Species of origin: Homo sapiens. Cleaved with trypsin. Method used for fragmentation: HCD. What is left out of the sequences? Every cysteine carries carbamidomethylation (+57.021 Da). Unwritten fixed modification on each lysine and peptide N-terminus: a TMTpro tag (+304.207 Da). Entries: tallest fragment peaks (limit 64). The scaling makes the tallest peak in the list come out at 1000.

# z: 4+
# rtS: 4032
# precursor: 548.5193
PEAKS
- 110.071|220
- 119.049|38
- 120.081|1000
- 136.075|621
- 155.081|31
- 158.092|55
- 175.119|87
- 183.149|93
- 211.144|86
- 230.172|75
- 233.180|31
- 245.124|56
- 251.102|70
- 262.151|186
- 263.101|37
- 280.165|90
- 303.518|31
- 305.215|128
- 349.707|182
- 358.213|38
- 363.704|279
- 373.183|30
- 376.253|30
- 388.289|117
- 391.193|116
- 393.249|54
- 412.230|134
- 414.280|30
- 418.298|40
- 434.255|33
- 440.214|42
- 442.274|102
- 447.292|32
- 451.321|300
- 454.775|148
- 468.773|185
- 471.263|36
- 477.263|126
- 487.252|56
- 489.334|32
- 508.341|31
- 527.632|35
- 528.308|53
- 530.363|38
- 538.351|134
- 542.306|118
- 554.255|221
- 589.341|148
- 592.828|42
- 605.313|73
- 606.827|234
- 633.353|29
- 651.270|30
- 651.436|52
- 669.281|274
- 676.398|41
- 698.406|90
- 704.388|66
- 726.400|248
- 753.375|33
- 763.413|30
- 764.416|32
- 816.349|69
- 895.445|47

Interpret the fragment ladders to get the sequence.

The precursor m/z of 548.5193 at charge 4+ translates to a neutral mass of 2190.048 Da.

y series | from C-terminus | start H2O + H+ (19.018):
y1 175.119: +156.101 = R
y2 262.151: +87.032 = S
y3 391.193: +129.042 = E
y4 554.255: +163.062 = Y
y5 669.281: +115.026 = D
y6 816.349: +147.068 = F
Taking the last y ion from MH+ leaves 1374.71 = a stretch of undetermined residues

With a proton (1.007) as the starting point, the b ladder from the N-terminus reads:
b1 442.274: +441.267 = H with the terminal +304.21
b2 589.341: +147.067 = F
b3 726.400: +137.059 = H

Joining the ladders at b 726.400 and y 816.349: 649.31 = a stretch of undetermined residues

So far the sequence reads HFH<649.31>FDYESR, with masses in place of the unread parts.

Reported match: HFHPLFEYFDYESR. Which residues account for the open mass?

Gap 649.31 -> PLFEY (649.311)
The whole peptide comes to 2190.050 Da, against 2190.048 measured.

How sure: confident
Annotated peaks: imm(H) 110.071; imm(F) 120.081; imm(Y) 136.075; y1-NH3 158.092; y1 175.119; internal PL-CO 183.149; internal PL 211.144; y2-NH3 245.124; y2 262.151; internal FD 263.101; cleaved tag 305.215; internal PLF 358.213; b3 2+ 363.704; y3-H2O 373.183; y3 391.193; b4 2+ 412.230; a1 414.280; b1 442.274; b5 2+ 468.773; internal PLFE 487.252; b6 2+ 542.306; y4 554.255; b2 589.341; b7 2+ 606.827; y5-H2O 651.270; y5 669.281; a3 698.406; b3 726.400; y6 816.349